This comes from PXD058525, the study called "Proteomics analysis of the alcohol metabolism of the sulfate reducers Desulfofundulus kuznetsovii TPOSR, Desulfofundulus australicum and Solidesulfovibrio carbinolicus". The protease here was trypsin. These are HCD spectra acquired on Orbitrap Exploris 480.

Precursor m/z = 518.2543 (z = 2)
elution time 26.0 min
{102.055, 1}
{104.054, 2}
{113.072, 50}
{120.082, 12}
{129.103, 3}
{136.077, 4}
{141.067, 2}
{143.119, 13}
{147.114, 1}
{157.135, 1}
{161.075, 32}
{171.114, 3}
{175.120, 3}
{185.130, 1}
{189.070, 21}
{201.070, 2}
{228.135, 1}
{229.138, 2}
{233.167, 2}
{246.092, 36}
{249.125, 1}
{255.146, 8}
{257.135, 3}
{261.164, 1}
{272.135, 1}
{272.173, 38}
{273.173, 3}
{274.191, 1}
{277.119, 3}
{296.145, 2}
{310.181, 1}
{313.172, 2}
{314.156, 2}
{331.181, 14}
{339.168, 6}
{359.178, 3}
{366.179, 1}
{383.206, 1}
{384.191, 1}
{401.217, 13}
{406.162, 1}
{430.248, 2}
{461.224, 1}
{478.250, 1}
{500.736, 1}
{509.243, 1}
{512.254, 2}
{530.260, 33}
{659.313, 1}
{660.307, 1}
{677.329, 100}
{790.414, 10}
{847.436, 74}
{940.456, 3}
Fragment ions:
  102.055 E immonium
  104.054 M immonium
  120.082 F immonium
  143.119 internal GL-CO
  161.075 a2
  171.114 internal GL
  175.120 y1
  189.070 b2
  246.092 b3
  249.125 internal FE-CO
  255.146 y2-NH3
  272.173 y2
  277.119 internal FE
  331.181 a4
  339.168 y5++
  359.178 b4
  383.206 y3-H2O
  384.191 y3-NH3
  401.217 y3
  406.162 internal FEE
  509.243 p-H2O++
  512.254 y4-H2O
  530.260 y4
  659.313 y5-H2O
  660.307 y5-NH3
  677.329 y5
  790.414 y6
  847.436 y7
Top candidate: GMGLFEEPR
Conf.: secure, 99%
PTMs: none; Chemical formula: C45H70N12O14S; Backbone bonds with an ion: 7 of 8; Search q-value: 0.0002; From protein: Menaquinol oxidoreductase (C3Y92_18540, A0A4P6HUG8)